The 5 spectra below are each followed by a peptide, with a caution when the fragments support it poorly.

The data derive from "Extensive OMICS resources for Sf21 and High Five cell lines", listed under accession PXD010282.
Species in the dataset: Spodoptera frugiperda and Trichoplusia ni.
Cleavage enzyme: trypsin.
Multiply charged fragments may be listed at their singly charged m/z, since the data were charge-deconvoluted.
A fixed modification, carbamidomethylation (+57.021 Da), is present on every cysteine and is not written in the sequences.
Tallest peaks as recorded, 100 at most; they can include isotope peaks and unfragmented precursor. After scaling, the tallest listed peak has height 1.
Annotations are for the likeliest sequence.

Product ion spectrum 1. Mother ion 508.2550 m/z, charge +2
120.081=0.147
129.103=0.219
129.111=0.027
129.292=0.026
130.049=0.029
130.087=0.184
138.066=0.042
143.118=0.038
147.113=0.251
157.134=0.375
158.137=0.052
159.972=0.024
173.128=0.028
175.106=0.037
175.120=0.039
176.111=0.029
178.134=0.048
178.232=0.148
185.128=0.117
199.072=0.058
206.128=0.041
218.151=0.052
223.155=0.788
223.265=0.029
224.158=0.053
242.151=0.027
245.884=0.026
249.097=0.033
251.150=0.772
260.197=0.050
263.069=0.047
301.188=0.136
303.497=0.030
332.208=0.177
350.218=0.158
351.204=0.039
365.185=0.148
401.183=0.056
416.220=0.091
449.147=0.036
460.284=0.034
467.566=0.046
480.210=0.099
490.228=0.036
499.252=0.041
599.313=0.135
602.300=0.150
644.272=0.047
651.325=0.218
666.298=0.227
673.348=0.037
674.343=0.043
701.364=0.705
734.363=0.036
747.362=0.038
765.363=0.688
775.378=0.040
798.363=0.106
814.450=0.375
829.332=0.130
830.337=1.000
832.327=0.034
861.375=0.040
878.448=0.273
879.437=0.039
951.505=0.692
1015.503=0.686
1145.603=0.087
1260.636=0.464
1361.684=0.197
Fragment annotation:
147.11 → y1+ +K
218.15 → y2+ +A
365.19 → y3+ +M[Oxidation]
480.21 → y4+ +D
666.30 → y5+ +W
765.36 → y6+ +V
878.45 → y7+ +L
251.15 → b2+ +HL
350.22 → b3+ +V
651.33 → b5+ +WD
798.36 → b6+ +M[Oxidation]
129.10 → y1-H2O+
130.09 → y1-NH3+
301.19 → y3-CH4SO+
701.36 → y6-CH4SO+
747.36 → y6-H2O+
814.45 → y7-CH4SO+
332.21 → b3-H2O+
734.36 → b6-CH4SO+
223.16 → a2+
499.25 → parent-H2O++
1015.50 → parent+
401.18 → internal VWD
449.15 → internal WDM[Oxidation]
224.16 → a2+ M+1
Candidate sequences:
#1 HLVWDM[Oxidation]AK (prob. 99%)
Intensity explained: 57%
Observed mass: 1014.495 Da

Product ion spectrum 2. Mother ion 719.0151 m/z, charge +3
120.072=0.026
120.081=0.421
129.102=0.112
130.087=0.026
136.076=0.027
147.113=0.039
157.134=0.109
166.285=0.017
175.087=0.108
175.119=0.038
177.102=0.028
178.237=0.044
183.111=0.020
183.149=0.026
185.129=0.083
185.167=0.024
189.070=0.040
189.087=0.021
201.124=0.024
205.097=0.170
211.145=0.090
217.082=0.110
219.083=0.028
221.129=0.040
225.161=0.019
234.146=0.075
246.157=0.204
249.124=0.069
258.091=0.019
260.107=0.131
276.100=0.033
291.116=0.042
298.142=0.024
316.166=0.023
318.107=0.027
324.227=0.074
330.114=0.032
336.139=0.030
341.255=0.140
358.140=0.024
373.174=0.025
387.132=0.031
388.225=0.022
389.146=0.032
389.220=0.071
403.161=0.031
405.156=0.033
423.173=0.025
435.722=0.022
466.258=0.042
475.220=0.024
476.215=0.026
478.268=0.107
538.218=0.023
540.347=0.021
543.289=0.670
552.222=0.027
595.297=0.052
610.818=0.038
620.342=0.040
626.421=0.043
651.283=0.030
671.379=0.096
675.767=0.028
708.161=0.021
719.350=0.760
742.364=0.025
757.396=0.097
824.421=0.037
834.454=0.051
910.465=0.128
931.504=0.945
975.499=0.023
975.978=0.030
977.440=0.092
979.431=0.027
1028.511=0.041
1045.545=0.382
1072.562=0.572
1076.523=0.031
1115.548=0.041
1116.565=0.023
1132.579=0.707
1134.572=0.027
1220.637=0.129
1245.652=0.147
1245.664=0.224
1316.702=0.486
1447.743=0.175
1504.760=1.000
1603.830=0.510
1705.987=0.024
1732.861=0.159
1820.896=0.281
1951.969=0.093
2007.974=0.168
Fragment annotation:
175.12 → y1+ +R
246.16 → y2+ +A
543.29 → y5+ +PAE
671.38 → y6+ +K
834.45 → y7+ +Y
931.50 → y8+ +P
466.26 → y8++
1045.55 → y9+ +N
1132.58 → y10+ +S
1245.66 → y11+ +L
1316.70 → y12+ +A
1447.74 → y13+ +M
1504.76 → y14+ +G
1603.83 → y15+ +V
1732.86 → y16+ +E
910.47 → y17++ +S
975.98 → y18++ +M
2007.97 → y19+ +G
205.10 → b2+ +FG
336.14 → b3+ +M
423.17 → b4+ +S
552.22 → b5+ +E
651.28 → b6+ +V
1028.51 → y9-NH3+
1115.55 → y10-NH3+
405.16 → b4-H2O+
177.10 → a2+
157.13 → internal AL-CO
185.13 → internal AL
189.07 → internal GM
189.09 → internal SE-CO
201.12 → internal LS
217.08 → internal SE
219.08 → internal MS
258.09 → internal GMS-H2O
260.11 → internal GMA
276.10 → internal GMS
298.14 → internal PAE
373.17 → internal SEVG
389.22 → internal PYK
120.08 → F immonium
136.08 → Y immonium
Candidate sequences:
#1 FGMSEVGMALSNPYKPAEAR (prob. 99%)
Intensity explained: 65%
Source protein: Acyl-CoA synthetase family member 3, mitochondrial (LOC113494291, A0A7E5VJJ2)
Position in protein: 388-407
Observed mass: 2154.023 Da

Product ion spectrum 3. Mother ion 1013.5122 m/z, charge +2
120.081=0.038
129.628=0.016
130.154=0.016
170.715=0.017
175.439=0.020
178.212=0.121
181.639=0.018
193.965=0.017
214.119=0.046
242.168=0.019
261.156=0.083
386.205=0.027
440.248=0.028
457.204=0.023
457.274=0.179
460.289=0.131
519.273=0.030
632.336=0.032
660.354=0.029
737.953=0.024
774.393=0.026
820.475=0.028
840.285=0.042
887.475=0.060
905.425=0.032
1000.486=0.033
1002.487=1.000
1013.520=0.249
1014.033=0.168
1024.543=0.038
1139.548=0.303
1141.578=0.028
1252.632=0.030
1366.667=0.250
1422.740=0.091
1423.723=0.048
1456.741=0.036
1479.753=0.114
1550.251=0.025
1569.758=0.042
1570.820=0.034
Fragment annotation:
460.29 → y4+
632.34 → y6+ +GD
905.43 → y9+ +SGE
1002.49 → y10+ +P
1139.55 → y11+ +H
1252.63 → y12+ +L
1366.67 → y13+ +N
1479.75 → y14+ +L
214.12 → b3+ +AAA
660.35 → b6+ +FWL
774.39 → b7+ +N
887.48 → b8+ +L
1024.54 → b9+ +H
120.08 → F immonium
Candidate sequences:
#1 AAAFWLNLHPSGEGDLATR (prob. 99%)
Intensity explained: 59%
Source protein: procollagen-proline 4-dioxygenase (LOC113497383, A0A7E5VX81)
Position in protein: 487-505
Observed mass: 2025.010 Da

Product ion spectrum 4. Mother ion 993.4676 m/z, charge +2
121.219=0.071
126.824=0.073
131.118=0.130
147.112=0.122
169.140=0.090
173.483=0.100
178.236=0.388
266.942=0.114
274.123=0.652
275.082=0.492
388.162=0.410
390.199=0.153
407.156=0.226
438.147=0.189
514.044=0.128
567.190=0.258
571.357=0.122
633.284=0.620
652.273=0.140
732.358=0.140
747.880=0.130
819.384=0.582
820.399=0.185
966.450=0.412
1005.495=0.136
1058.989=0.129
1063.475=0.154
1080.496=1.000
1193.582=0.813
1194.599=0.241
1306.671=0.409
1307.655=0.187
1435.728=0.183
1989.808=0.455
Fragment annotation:
147.11 → y1+ +K
390.20 → y3+ +NE
633.28 → y5+ +NE
732.36 → y6+ +V
819.38 → y7+ +S
966.45 → y8+ +F
1080.50 → y9+ +N
1193.58 → y10+ +L
1306.67 → y11+ +L
1435.73 → y12+ +E
274.12 → b2+ +IC
388.16 → b3+ +N
1063.48 → y9-NH3+
275.08 → internal CN
407.16 → internal NYE
438.15 → internal CNY
567.19 → internal CNYE
Candidate sequences:
#1 ICNYELLNFSVNENEK (prob. 99%)
Intensity explained: 71%
Source protein: Uncharacterized protein LOC113505476 (LOC113505476, A0A7E5WT75)
Position in protein: 89-104
Observed mass: 1984.921 Da

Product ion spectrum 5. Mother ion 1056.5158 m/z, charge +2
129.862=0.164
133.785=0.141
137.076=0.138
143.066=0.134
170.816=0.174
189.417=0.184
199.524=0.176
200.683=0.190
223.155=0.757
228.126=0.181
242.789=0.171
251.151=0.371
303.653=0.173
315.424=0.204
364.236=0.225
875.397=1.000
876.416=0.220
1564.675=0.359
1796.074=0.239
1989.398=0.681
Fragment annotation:
875.40 → y7+
1564.68 → y13+
251.15 → b2+ +HI
364.24 → b3+ +L
223.16 → a2+
Candidate sequences:
#1 HILLAPFCGDIPCEDNIK (prob. 60%)
Observed mass: 2111.017 Da